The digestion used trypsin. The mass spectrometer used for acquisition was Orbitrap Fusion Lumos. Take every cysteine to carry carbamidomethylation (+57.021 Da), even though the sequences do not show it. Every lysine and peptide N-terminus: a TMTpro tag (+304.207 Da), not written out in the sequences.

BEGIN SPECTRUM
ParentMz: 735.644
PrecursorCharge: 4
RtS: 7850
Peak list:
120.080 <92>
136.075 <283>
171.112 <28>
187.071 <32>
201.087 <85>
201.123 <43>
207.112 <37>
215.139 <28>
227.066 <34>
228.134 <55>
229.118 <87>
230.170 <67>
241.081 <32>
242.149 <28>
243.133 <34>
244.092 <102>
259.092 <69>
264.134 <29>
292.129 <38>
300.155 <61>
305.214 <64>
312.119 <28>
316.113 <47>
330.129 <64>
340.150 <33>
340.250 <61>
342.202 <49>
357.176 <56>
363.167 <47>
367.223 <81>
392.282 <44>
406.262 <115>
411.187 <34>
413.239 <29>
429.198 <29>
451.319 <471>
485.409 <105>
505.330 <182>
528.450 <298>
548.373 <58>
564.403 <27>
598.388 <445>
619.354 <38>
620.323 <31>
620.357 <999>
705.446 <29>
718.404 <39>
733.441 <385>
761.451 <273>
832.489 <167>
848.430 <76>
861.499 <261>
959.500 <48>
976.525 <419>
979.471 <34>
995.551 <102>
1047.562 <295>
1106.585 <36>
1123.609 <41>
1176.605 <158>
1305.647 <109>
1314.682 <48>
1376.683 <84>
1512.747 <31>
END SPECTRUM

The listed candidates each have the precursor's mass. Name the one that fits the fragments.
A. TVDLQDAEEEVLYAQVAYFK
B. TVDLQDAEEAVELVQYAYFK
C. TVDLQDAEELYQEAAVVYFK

Best fit: B
Matched b and y ions stand at 13 for A, 16 for B and 12 for C.

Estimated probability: 0.99
Identified fragments: 620.357 -> b3+, 451.319 -> y1+, 598.388 -> y2+, 976.525 -> b6+, 733.441 -> b4+, 1047.562 -> b7+, 136.075 -> Y immonium, 761.451 -> y3+, 861.499 -> b5+, 505.330 -> b2+, 832.489 -> y4+, 1176.605 -> b8+, 406.262 -> b1+, 1305.647 -> b9+, 995.551 -> y5+, 244.092 -> internal QD, 120.080 -> F immonium, 229.118 -> internal DL, 201.087 -> internal AE, 1376.683 -> b10+, 259.092 -> internal EE, 305.214 -> whole tag, 330.129 -> internal AEE, 300.155 -> internal EAV, 357.176 -> internal DLQ, 228.134 -> internal VQ, 342.202 -> internal VEL, 959.500 -> b6-NH3+, 316.113 -> internal DAE, 363.167 -> internal QYA, 201.123 -> internal DL-CO, 1123.609 -> y6+, 292.129 -> internal QY, 1106.585 -> y6-NH3+, 243.133 -> internal EL, 187.071 -> internal DA, 241.081 -> internal EE-H2O, 413.239 -> internal AVEL, 705.446 -> a4+, 429.198 -> internal EEAV, 264.134 -> internal QY-CO, 312.119 -> internal AEE-H2O, 171.112 -> internal AV, 215.139 -> internal EL-CO, 242.149 -> internal LQ